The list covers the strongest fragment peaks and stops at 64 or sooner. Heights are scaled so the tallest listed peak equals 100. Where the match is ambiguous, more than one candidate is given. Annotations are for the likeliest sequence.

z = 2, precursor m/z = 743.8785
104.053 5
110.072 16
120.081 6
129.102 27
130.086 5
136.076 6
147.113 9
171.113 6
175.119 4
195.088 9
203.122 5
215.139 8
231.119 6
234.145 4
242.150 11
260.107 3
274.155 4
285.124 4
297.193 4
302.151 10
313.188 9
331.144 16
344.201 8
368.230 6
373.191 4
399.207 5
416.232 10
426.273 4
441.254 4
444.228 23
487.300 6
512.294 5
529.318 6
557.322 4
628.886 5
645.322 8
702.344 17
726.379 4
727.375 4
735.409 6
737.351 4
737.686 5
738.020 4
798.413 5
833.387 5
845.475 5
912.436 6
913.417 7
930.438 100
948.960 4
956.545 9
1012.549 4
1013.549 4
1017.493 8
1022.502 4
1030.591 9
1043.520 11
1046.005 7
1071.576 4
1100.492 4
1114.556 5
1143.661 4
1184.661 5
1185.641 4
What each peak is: 147.113 is y1 +K, 645.322 is y6, 702.344 is y7 +G, 833.387 is y8 +M, 930.438 is y9 +P, 1043.520 is y10 +I, 1114.556 is y11 +A, 171.113 is b2 +LG, 242.150 is b3 +A, 373.191 is b4 +M, 444.228 is b5 +A, 129.102 is y1-H2O, 130.086 is y1-NH3, 913.417 is y9-NH3, 416.232 is a5, 260.107 is internal GAM, 331.144 is internal GAMA, 399.207 is internal IPMG, 104.053 is imm M
Proposed peptide: LGAMAIPMGPGNTEK
Assignment confidence: 99%
Modifications: none | Chemical formula: C63H107N17O20S2 | Theoretical neutral mass: 1485.7320 Da | Intensity explained: 52% | Cleavages seen: 9 of 14 | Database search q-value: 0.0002 | Source protein: Coenzyme F390 synthetase (MMP0314, Q6M0F7) | Residues: 155-169 | Neutral mass: 1485.742 Da | Order not fixed by the main ion series: L1-G2, P10-E14

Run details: The study's record names Nitratidesulfovibrio vulgaris str. Hildenborough and Methanococcus maripaludis S2. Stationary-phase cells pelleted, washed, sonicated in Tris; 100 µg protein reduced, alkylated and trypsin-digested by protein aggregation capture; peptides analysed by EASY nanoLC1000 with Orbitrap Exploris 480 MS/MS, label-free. Recorded for this sample: treatment: monoculture; material: whole cells; medium: CCMA medium, anaerobic, 37 °C; time: stationary phase. The enzyme used for digestion was trypsin. The measurements used Orbitrap Exploris 480 as the mass spectrometer and HCD for fragmentation.